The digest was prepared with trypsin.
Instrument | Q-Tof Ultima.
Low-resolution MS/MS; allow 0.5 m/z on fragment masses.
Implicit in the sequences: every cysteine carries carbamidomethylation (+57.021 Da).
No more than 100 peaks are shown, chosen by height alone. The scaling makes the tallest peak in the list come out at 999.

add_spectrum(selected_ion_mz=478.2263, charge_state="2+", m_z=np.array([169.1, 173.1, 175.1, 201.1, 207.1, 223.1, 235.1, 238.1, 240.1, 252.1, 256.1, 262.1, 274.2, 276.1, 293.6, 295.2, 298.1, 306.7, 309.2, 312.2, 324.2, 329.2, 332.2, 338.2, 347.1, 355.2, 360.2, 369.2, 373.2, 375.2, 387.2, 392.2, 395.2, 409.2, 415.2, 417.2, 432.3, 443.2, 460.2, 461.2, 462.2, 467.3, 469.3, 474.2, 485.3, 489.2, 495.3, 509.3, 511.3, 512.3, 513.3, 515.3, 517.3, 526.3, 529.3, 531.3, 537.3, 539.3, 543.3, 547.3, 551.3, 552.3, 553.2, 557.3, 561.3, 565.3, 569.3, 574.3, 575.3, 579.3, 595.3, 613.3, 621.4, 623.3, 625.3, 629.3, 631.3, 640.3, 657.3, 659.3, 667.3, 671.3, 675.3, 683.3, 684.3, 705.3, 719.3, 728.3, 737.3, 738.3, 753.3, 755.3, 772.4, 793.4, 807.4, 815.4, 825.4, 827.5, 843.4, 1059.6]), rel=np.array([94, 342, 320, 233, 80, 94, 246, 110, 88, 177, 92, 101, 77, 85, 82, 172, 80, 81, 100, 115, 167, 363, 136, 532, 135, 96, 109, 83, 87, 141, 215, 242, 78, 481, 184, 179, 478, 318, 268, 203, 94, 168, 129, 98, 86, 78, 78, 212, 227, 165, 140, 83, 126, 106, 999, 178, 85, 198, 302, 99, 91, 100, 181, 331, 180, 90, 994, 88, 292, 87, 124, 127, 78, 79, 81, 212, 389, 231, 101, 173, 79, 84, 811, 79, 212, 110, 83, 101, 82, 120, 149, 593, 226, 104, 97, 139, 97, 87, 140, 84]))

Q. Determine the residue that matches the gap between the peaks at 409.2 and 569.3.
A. The residue mass of cysteine (C) with carbamidomethylation is 160.0, which matches the gap of 160.1.

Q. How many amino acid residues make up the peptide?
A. 8 amino acid residues.

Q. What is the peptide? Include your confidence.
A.
- SLADCPHR: 99%

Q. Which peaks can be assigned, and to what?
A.
- 173.1: a2
- 175.1: y1
- 201.1: b2
- 295.2: y2-NH3
- 312.2: y2
- 369.2: b4-H2O
- 387.2: b4
- 392.2: y3-NH3
- 409.2: y3
- 469.3: precursor-H2O++
- 547.3: b5
- 552.3: y4-NH3
- 569.3: y4
- 667.3: y5-NH3
- 684.3: y5
- 737.3: y6-H2O
- 738.3: y6-NH3
- 755.3: y6

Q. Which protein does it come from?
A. Soluble scavenger receptor cysteine-rich domain-containing protein SSC5D (LOC115573554, A0A671VY82), residues 308 to 315.